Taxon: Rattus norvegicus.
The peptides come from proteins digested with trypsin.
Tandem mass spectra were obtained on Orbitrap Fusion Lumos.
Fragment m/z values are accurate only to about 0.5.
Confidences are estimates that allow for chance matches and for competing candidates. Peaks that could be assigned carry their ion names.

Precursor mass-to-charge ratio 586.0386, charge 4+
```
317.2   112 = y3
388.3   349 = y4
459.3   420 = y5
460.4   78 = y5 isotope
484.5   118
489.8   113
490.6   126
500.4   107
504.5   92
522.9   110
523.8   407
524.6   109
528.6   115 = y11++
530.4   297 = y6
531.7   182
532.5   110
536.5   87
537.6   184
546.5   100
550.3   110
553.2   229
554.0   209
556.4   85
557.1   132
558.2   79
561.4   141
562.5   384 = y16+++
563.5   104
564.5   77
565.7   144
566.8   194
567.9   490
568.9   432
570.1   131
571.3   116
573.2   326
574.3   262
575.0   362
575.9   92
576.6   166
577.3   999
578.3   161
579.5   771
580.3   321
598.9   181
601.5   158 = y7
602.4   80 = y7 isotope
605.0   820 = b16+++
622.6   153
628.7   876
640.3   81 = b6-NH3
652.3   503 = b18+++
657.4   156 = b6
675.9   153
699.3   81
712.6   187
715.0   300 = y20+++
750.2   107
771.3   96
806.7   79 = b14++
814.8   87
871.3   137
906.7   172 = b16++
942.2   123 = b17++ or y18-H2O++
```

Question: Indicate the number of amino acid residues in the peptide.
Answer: Length: 22 residues.

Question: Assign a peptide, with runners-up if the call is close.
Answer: AQLKTDSEC[Carbamidomethyl]RPHSTEAAAAAAR
Estimated confidence: very high, 99%
Competing matches: n/a

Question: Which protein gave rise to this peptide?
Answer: Chloride channel CLIC-like protein 1 (Clcc1, Q9WU61), residues 510 to 531.

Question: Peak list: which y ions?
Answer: y3, y4, y5, y6, y7, y11, y16 and y20.

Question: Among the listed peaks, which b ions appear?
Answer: b6, b14, b16 and b18.